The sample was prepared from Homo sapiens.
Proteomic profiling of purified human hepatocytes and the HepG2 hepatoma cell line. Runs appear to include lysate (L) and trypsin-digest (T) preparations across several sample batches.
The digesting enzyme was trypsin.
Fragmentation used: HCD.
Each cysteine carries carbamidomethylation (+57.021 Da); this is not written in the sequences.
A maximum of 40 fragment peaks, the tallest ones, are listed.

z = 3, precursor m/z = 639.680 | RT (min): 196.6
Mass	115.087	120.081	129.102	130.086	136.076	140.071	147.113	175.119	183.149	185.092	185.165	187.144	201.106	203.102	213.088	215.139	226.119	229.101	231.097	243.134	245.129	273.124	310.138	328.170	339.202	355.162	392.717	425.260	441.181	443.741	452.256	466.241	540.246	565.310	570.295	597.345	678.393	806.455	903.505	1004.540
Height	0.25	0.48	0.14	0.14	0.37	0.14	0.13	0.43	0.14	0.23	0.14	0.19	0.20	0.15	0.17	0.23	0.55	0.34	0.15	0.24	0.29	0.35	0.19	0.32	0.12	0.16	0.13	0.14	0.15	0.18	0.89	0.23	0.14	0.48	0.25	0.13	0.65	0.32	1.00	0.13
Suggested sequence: ETPMVLELTPQIVQYR, 99%
PTMs: none; Elemental formula: C86H141N21O26S; Theoretical neutral mass: 1916.0077 Da; Explained intensity: 72%; Source protein: Transcription termination factor 2, mitochondrial (MTERF2, Q49AM1); Position in protein: 318-333; Neutral mass: 1916.018 Da
Identified fragments: immonium Y at 136.076 | y1 at 175.119 | internal-LT-CO at 187.144 | internal-PM-CO at 201.106 | a2 at 203.102 | b2-H2O at 213.088 | internal-LT at 215.139 | internal-PQ at 226.119 | internal-PM at 229.101 | b2 at 231.097 | internal-LE at 243.134 | b3-H2O at 310.138 | internal-PMV at 328.170 | internal-PQI at 339.202 | b4-H2O at 441.181 | y7-NH3++ at 443.741 | y7++ at 452.256 | y3 at 466.241 | b5-H2O at 540.246 | y4 at 565.310 | internal-PMVLE at 570.295 | y5 at 678.393 | y6 at 806.455 | y7 at 903.505